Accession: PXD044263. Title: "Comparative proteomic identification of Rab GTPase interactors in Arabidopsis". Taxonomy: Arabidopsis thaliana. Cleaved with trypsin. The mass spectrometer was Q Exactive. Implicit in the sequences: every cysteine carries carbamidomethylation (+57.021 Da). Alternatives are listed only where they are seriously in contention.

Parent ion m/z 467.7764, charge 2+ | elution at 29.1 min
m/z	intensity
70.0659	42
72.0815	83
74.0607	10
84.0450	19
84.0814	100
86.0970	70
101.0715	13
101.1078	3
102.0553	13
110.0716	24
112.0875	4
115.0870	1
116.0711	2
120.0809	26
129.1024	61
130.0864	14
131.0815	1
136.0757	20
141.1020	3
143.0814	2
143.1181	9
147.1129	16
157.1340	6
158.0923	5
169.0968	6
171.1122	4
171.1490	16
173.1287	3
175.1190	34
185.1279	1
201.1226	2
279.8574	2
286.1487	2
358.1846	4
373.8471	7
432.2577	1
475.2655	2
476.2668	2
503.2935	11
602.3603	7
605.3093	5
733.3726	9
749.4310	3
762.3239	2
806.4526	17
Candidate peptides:
1. KGFVAVASR	99%
PTMs: none
Chemical formula: C42H71N13O11
Monoisotopic mass: 933.5396 Da
Error: -1.4 ppm
Bonds covered: 6 of 8
Precursor neutral mass: 933.538 Da
Assigned peaks: 72.0815 imm(V), 84.0814 imm(K-NH3), 101.1078 a1, 112.0875 imm(R-NH3), 120.0809 imm(F), 158.0923 y1-NH3, 169.0968 b2-NH3, 175.1190 y1, 432.2577 b4, 503.2935 b5, 602.3603 b6, 749.4310 y7, 806.4526 y8